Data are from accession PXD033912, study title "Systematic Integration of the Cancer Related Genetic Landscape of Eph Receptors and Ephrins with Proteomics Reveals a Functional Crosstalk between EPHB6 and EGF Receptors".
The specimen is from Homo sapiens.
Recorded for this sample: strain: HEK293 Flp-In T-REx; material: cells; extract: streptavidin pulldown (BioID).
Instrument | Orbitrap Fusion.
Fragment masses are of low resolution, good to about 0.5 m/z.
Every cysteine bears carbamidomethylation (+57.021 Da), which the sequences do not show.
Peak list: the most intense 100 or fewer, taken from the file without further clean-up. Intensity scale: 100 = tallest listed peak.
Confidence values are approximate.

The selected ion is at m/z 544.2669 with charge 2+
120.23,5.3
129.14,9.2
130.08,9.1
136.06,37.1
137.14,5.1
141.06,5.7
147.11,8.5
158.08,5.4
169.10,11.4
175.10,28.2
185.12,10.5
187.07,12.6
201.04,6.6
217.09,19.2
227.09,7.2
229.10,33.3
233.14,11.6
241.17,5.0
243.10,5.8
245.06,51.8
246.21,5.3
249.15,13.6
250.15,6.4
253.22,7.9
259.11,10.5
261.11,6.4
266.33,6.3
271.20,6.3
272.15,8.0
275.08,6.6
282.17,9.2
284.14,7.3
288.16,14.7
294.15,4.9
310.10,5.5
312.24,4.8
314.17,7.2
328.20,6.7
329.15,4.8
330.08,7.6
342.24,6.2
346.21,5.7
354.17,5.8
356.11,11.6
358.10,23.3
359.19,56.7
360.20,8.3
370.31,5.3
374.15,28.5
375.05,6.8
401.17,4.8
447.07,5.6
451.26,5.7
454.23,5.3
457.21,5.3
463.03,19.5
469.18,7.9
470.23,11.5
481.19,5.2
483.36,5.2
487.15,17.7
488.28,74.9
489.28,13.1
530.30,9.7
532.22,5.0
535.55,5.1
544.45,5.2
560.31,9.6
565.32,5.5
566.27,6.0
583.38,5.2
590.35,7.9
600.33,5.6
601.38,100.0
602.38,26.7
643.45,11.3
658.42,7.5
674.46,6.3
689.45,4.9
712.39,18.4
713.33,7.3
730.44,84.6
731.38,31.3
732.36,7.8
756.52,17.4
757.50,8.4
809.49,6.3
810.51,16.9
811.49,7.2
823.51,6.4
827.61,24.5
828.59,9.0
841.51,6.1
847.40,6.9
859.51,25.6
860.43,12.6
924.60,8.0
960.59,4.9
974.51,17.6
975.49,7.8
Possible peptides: {"EN[Deamidated]LNKQ[Deamidated]PN[Deamidated]K": "fair", "EN[Deamidated]LN[Deamidated]KQPN[Deamidated]K": "speculative"}
Source protein: Regulation of nuclear pre-mRNA domain-containing protein 2 (RPRD2, Q5VT52) | Protein's organism: Homo sapiens | Measured neutral mass: 1086.519 Da
Explained peaks (top candidate): y1-H2O = 129.14; y1 = 147.11; a2 = 217.09; b2-H2O = 227.09; b2 = 245.06; a3 = 330.08; y3-NH3 = 342.24; b3 = 358.10; y3 = 359.19; y3 13C = 360.20; b4-H2O = 454.23; y4-H2O = 470.23; y4 = 488.28; y4 13C = 489.28; b5 = 600.33; b6-NH3 or y6-H2O = 712.39; y6 = 730.44; y6 13C = 731.38